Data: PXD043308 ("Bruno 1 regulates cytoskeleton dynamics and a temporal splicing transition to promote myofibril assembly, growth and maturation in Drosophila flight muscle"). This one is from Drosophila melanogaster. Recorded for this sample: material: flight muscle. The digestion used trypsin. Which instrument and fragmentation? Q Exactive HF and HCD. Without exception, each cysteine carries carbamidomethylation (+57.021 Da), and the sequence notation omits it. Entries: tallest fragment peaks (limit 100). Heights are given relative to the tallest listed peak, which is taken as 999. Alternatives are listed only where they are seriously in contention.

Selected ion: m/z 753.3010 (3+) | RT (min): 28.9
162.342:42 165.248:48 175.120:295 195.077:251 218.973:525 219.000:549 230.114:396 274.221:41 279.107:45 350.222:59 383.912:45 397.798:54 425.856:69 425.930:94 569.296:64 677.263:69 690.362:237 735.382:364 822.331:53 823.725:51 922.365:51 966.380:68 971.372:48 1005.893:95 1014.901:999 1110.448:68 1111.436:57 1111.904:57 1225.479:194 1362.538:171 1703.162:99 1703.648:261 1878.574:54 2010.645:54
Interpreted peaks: 175.120 = y1 | 230.114 = b2 | 922.365 = y7 | 966.380 = y16++ | 1005.893 = y17-H2O++ | 1014.901 = y17++ | 1110.448 = y9 | 1225.479 = y10 | 1362.538 = y11
Best match: TQPTDESHHDTSECEEAER
Estimated probability: 0.90
Molecular formula: C87H132N28O41S
Mass error: -0.6 ppm
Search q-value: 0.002
Protein's organism: Drosophila melanogaster
Measured neutral mass: 2256.881 Da
Stretches of unproven order: T1-Q2, T4-H8, T11-S12, E13-E18